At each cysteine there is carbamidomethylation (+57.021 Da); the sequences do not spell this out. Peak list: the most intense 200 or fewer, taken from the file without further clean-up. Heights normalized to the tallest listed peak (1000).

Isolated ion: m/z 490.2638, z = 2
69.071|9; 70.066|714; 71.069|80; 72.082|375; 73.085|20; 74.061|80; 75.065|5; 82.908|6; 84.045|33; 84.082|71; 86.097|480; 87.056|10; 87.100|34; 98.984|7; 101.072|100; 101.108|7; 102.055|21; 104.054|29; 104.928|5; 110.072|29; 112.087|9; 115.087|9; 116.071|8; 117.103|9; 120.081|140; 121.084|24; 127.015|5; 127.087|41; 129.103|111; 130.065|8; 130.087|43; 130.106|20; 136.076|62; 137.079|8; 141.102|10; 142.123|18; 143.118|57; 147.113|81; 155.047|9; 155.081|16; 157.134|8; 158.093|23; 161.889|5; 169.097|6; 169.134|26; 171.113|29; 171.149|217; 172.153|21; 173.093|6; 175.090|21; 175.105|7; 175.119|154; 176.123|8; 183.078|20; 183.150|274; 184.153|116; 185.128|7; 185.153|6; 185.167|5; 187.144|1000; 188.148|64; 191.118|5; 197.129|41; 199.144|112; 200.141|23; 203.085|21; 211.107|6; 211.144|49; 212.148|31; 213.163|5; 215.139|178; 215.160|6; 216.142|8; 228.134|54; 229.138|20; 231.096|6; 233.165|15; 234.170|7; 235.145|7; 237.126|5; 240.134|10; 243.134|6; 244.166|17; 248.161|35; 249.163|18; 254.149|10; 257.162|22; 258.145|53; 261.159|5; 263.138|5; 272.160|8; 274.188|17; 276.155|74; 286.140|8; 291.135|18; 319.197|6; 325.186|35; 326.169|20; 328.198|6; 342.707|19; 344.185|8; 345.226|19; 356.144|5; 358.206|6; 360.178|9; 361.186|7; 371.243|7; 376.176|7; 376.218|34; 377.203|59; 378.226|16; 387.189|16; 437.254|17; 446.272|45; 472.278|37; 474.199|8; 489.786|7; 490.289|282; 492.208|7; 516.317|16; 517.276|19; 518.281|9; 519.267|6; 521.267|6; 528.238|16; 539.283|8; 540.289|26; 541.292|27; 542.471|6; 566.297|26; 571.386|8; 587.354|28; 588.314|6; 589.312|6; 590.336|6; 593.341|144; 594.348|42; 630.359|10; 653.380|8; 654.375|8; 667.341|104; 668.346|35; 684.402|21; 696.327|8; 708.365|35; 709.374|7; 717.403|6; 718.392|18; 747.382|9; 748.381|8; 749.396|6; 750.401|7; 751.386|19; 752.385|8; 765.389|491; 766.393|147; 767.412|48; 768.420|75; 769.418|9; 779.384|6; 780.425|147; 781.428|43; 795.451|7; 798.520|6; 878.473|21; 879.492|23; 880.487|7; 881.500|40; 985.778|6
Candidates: {"TLGDFTAVR": "99%"}
Elemental formula: C43H70N12O14; Share of listed intensity explained: 47%; Cleavages seen: 8 of 8; Protein: Phosphodiester glycosidase domain-containing protein (Pden_2800, A1B5U0); Position in protein: 62-70; Order not shown by the fragments: none
Annotation:
* 72.082 = imm. V
* 73.085 = imm. V M+1
* 74.061 = a1
* 75.065 = a1 M+1
* 86.097 = imm. L/I
* 87.100 = imm. L/I M+1
* 112.087 = imm. R-17
* 120.081 = imm. F
* 121.084 = imm. F M+1
* 143.118 = int. LG-28
* 155.081 = int. TA-18
* 158.093 = y1-17
* 171.113 = int. LG
* 173.093 = int. TA
* 175.119 = y1
* 176.123 = y1 M+1
* 187.144 = a2
* 188.148 = a2 M+1
* 197.129 = b2-18
* 215.139 = b2
* 216.142 = b2 M+1
* 244.166 = a3
* 254.149 = b3-18
* 257.162 = y2-17
* 272.160 = b3
* 274.188 = y2
* 286.140 = int. LGD
* 328.198 = y3-17
* 345.226 = y3
* 387.189 = b4
* 446.272 = y4
* 593.341 = y5
* 594.348 = y5 M+1
* 708.365 = y6
* 709.374 = y6 M+1
* 747.382 = y7-18
* 748.381 = y7-18 M+1
* 765.389 = y7
* 766.393 = y7 M+1
* 878.473 = y8
Probably co-isolated: VVITEYVR/2 at m/z 489.78, with b2 199.144, y3 437.254, y4 566.297, y5 667.341, y6 780.425, y7 879.492

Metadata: organism=Paracoccus denitrificans PD1222. The proteins underwent trypsin digestion. Data acquired on Q Exactive.